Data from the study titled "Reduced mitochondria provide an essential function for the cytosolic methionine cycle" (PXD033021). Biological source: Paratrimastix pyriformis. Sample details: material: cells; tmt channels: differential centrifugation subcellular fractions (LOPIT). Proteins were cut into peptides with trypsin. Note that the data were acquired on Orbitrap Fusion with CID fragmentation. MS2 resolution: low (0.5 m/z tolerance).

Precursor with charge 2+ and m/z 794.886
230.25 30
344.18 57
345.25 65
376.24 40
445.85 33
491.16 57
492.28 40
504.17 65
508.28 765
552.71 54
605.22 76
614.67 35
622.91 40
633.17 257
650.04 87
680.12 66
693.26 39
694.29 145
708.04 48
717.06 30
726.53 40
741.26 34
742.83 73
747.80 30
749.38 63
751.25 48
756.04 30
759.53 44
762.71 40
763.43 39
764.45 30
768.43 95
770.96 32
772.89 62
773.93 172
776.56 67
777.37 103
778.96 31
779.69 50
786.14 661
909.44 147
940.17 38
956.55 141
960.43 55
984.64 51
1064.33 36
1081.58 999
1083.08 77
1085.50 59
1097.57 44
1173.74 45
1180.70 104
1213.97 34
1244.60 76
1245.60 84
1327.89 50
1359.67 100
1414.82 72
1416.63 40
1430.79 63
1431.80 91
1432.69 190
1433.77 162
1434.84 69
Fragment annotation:
y4: 508.28
y8: 956.55
y9: 1085.50
y10: 1245.60
b1: 344.18
b2: 504.17
b3: 633.17
b5: 909.44
b7: 1081.58
b8: 1180.70
b10: 1414.82
y7-NH3: 776.56
a4: 768.43
parent-H2O^2: 786.14
Match: (tmt)-NC(cam)EYLGDVFSR (prob. 99%)
Modified residues: a TMT 6/10/11-plex tag on the N-terminus and carbamidomethylation on C2; Molecular formula: C66[13C]4H106N17[15N]O22S; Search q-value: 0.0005; Organism: Paratrimastix pyriformis; Observed mass: 1587.757 Da; Order not shown by the fragments: Y4-L5, G6-D7, F9-S10